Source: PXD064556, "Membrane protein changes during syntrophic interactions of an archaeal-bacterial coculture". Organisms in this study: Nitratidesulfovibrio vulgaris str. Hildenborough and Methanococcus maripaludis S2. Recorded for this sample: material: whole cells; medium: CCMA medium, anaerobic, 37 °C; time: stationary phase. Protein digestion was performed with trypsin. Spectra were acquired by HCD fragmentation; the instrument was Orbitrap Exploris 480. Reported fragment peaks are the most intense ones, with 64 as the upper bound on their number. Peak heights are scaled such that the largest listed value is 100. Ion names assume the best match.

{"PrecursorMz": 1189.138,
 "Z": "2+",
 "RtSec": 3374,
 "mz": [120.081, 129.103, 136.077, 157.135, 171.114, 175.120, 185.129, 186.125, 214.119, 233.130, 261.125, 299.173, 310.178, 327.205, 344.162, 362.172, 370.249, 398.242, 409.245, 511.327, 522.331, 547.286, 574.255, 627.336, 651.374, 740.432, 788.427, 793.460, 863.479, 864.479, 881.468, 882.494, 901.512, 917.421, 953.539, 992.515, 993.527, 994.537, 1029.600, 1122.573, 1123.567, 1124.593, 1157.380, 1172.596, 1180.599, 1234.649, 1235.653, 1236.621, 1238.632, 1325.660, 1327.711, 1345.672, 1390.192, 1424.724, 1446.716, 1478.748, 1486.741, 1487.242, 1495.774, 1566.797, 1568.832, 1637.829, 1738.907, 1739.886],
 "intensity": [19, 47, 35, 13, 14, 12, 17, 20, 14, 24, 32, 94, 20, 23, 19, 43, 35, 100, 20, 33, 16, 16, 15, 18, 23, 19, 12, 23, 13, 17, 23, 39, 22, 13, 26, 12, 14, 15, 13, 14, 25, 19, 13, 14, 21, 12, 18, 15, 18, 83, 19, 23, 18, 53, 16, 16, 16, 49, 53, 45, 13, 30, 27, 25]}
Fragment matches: 310.178 [y(2)], 409.245 [y(3)], 522.331 [y(4)], 651.374 [y(5)], 881.468 [y(7)], 994.537 [y(8)], 1238.632 [y(10)], 1325.660 [y(11)], 1424.724 [y(12)], 1495.774 [y(13)], 1566.797 [y(14)], 1637.829 [y(15)], 1738.907 [y(16)], 185.129 [b(2)], 299.173 [b(3)], 398.242 [b(4)], 511.327 [b(5)], 740.432 [b(7)], 953.539 [b(10)], 129.103 [y(1)-H2O], 1478.748 [y(13)-NH3], 793.460 [b(8)-H2O], 157.135 [a(2)], 370.249 [a(4)], 171.114 [internal AV], 186.125 [internal NV-CO], 214.119 [internal NV], 327.205 [internal INV], 136.077 [immonium Y]
Rank 1: AINVLQTAAAVSDEITEEIVYK (0.99)
Theoretical neutral mass: 2376.2424 Da
Intensity explained: 58%
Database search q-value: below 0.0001
Protein: Replication factor C small subunit (rfcS, Q6M044)
Taxon: Methanococcus maripaludis
Order taken from the database: A1-I2, D13-E14, T16-E17, Y21-K22